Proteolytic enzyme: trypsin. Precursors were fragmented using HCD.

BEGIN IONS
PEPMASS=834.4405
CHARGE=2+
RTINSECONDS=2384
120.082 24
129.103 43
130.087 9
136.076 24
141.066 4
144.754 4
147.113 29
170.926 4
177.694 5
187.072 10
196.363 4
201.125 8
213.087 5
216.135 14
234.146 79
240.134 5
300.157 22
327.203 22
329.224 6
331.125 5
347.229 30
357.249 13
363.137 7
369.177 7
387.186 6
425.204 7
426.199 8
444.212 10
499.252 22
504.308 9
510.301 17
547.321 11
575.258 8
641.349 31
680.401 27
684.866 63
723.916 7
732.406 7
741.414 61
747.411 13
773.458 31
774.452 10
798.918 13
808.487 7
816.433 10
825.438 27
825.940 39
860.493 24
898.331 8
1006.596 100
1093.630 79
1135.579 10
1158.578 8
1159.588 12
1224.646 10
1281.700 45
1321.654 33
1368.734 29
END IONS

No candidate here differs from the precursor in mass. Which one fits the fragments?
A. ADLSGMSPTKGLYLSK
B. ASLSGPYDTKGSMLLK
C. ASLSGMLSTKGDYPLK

ADLSGMSPTKGLYLSK, labeled A. Tally of matched b and y ions: 23 for A, 2 for B and 3 for C.

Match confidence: near certain
Ion assignments:
147.113: y1
234.146: y2
347.229: y3
510.301: y4
680.401: y6
808.487: y7
1006.596: y9
1093.630: y10
547.321: y10++
1224.646: y11
1281.700: y12
641.349: y12++
1368.734: y13
684.866: y13++
741.414: y14++
798.918: y15++
187.072: b2
300.157: b3
387.186: b4
444.212: b5
575.258: b6
1158.578: b12
1321.654: b13
129.103: y1-H2O
130.087: y1-NH3
216.135: y2-H2O
329.224: y3-H2O
732.406: y14-H2O++
369.177: b4-H2O
426.199: b5-H2O
825.438: precursor-H2O++
825.940: precursor-NH3++
201.125: LS internal
327.203: PTK internal
363.137: SGMS internal
136.076: imm Y
1159.588: b12 isotope